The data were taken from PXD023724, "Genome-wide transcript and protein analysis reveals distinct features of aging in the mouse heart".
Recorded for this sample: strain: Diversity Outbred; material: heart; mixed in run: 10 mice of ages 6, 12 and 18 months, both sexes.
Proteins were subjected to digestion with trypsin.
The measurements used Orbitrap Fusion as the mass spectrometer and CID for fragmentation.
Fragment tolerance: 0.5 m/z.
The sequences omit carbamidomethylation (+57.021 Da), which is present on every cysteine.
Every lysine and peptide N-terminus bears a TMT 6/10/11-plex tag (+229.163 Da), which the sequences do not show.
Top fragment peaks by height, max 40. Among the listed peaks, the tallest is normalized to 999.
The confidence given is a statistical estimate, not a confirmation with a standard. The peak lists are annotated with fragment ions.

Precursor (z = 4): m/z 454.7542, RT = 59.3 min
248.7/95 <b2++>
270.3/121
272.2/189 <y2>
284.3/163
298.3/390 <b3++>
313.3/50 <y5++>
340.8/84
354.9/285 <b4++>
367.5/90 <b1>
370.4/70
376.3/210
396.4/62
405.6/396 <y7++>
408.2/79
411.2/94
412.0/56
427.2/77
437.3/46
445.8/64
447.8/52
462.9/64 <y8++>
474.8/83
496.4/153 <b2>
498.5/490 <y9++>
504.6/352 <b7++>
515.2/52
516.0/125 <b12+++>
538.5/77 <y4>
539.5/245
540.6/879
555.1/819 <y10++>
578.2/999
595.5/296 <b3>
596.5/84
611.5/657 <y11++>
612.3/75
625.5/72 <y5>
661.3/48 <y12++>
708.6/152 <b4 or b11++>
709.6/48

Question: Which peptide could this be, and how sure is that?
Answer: HEVILADIASHEPR
Confidence in the match: confident, 99%
Alternatives: nothing close

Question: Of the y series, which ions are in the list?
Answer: y2, y4, y5, y7, y8, y9, y10, y11 and y12.

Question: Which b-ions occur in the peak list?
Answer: b1, b2, b3, b4, b7 and b12.

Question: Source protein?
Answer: Spectrin alpha chain, erythrocytic 1 (Spta1, P08032), residues 833 to 846.